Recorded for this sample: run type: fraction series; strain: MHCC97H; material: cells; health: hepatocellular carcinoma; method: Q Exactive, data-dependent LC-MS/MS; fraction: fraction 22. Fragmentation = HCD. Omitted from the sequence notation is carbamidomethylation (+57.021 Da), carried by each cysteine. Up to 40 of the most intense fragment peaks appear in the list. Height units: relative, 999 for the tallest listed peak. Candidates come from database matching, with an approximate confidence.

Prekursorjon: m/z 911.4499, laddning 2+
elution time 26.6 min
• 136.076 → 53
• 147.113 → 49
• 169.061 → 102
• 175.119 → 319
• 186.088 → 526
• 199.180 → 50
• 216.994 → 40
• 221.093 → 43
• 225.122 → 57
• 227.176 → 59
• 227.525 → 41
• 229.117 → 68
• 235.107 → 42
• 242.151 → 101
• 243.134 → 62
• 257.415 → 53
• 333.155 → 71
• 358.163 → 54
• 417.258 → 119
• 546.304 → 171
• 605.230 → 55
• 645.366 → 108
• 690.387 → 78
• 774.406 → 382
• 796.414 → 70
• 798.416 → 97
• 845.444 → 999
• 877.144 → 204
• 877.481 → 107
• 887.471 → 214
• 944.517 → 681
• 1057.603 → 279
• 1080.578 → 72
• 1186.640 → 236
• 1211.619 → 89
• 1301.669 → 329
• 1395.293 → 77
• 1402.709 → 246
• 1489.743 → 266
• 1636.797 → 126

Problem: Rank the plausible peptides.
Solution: GQFSTDELVAEVEKRN
Assignment confidence: secure

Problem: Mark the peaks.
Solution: {"y7": 845.444, "y8": 944.517, "b2": 186.088, "y6": 774.406, "y11": 1301.669, "y9": 1057.603, "y13": 1489.743, "y12": 1402.709, "y10": 1186.640, "y4": 546.304, "y14": 1636.797, "y3": 417.258, "y5": 645.366, "b2-NH3": 169.061, "b3": 333.155, "internal EV": 229.117, "internal EL": 243.134, "internal EL-H2O": 225.122, "internal DEL": 358.163, "internal FS": 235.107}

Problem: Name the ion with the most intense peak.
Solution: m/z 845.444 corresponds to y7, i.e. the last 7 residues (AEVEKRN), charge 1+.